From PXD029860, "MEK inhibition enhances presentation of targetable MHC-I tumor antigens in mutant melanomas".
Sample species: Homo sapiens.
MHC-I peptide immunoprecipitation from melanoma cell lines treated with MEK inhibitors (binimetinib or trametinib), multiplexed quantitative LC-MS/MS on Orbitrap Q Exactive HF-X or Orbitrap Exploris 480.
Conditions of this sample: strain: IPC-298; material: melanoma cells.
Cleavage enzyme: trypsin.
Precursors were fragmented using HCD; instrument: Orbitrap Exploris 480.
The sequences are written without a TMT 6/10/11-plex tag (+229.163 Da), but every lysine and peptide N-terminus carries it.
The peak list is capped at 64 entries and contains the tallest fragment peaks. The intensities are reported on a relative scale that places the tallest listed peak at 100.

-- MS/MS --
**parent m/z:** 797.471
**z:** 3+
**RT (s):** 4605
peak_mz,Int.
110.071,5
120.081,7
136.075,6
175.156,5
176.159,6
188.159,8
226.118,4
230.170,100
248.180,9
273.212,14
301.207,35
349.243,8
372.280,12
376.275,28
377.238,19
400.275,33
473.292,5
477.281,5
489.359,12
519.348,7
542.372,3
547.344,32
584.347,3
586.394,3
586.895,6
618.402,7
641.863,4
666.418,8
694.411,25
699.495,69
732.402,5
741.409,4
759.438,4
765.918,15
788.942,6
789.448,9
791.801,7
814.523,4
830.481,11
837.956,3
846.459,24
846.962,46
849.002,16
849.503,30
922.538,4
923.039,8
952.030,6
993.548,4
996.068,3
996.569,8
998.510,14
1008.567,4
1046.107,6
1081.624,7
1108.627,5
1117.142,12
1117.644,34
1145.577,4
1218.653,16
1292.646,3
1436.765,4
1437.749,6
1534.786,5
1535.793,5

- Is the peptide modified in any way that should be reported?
  No, none.

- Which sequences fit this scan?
  AVFFPGNQEKDPLLK
How sure: secure

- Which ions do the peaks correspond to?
  120.081 (Imm-F) | 230.170 (tag ion) | 273.212 (a1) | 301.207 (b1) | 372.280 (a2) | 376.275 (y1) | 400.275 (b2) | 473.292 (int. KD) | 489.359 (y2) | 519.348 (a3) | 547.344 (b3) | 586.394 (y6++) | 666.418 (a4) | 694.411 (b4) | 699.495 (y4) | 788.942 (b10++) | 789.448 (b10++ isotope) | 791.801 (precursor-NH3+++) | 814.523 (y5) | 830.481 (b6-H2O) | 846.459 (b11++) | 846.962 (b11++ isotope) | 849.002 (y11++) | 849.503 (y11++ isotope) | 922.538 (y12++) | 923.039 (y12++ isotope) | 996.068 (y13++)